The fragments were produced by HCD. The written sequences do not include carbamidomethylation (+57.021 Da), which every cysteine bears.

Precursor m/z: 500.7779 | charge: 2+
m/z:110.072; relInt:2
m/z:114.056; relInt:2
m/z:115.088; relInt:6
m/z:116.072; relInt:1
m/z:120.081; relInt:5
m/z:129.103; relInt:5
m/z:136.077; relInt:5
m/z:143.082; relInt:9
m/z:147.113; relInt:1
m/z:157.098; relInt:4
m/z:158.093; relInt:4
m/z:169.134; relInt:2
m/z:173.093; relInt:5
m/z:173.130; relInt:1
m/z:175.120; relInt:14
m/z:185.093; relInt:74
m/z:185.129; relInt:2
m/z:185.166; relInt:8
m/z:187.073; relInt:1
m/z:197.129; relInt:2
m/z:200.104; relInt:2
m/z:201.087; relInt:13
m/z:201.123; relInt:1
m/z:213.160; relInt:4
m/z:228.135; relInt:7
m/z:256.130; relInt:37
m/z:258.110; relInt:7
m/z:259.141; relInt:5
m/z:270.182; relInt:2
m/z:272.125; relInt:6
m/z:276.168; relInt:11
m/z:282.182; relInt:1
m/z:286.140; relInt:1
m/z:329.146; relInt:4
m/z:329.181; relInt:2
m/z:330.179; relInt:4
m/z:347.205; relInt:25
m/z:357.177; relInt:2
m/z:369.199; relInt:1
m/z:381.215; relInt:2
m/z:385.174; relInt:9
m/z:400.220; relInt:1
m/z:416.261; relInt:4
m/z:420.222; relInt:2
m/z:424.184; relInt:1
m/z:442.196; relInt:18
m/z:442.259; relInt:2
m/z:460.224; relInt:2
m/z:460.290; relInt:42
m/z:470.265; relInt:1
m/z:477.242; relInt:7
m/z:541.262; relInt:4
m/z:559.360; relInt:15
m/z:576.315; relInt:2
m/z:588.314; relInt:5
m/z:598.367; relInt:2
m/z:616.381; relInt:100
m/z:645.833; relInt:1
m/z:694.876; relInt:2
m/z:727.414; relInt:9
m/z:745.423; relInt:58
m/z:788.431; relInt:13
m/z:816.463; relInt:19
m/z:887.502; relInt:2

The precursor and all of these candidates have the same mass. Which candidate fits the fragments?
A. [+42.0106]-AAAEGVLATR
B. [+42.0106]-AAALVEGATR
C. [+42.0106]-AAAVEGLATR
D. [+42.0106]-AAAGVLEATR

(A)

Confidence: 0.99
Peak assignments: 114.06 -> b1, 115.09 -> int(AA-CO), 143.08 -> int(AA), 157.10 -> a2, 158.09 -> y1-NH3, 173.09 -> int(AT), 175.12 -> y1, 185.09 -> b2, 185.13 -> int(LA), 185.17 -> int(VL-CO), 187.07 -> int(EG), 201.09 -> int(AE), 213.16 -> int(VL), 228.14 -> a3, 256.13 -> b3, 258.11 -> int(AEG), 259.14 -> y2-NH3, 270.18 -> int(GVL), 272.13 -> int(AAE), 276.17 -> y2, 286.14 -> int(EGV), 329.15 -> int(AAEG), 330.18 -> y3-NH3, 347.21 -> y3, 357.18 -> a4, 385.17 -> b4, 400.22 -> y8-NH3++, 424.18 -> b5-H2O, 442.20 -> b5, 460.29 -> y4, 541.26 -> b6, 559.36 -> y5, 598.37 -> y6-H2O, 616.38 -> y6, 727.41 -> y7-H2O, 745.42 -> y7, 816.46 -> y8, 887.50 -> y9